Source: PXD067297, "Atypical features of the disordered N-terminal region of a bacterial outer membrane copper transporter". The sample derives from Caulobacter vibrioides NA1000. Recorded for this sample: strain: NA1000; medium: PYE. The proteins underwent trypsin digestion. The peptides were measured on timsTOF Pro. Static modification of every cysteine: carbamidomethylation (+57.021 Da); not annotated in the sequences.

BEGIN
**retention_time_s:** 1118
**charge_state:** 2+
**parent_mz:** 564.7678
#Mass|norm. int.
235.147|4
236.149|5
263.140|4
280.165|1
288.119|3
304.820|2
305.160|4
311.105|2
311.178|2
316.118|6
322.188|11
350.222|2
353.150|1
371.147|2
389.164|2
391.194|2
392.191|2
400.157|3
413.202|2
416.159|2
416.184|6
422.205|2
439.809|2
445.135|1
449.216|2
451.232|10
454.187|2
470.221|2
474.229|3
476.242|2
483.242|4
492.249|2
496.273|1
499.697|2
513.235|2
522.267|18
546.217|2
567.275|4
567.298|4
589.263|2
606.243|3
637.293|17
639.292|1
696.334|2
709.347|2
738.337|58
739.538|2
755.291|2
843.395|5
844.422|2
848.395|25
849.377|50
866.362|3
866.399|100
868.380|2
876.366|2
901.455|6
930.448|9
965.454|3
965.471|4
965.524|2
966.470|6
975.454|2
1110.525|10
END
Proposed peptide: YVQTDAEFR
Confidence: 99%
Calculated monoisotopic mass: 1127.5247 Da
Intensity explained: 71%
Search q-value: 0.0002
Protein match: TonB-dependent receptor (CCNA_00214, A0A0H3C421)
Residues: 536-544
Species: Caulobacter vibrioides
Neutral mass: 1127.521 Da
Peak labels: 322.188 y2, 451.232 y3, 522.267 y4, 637.293 y5, 738.337 y6, 866.399 y7, 965.471 y8, 483.242 y8++, 263.140 b2, 391.194 b3, 492.249 b4, 305.160 y2-NH3, 848.395 y7-H2O, 849.377 y7-NH3, 474.229 b4-H2O, 589.263 b5-H2O, 235.147 a2, 288.119 internal TDA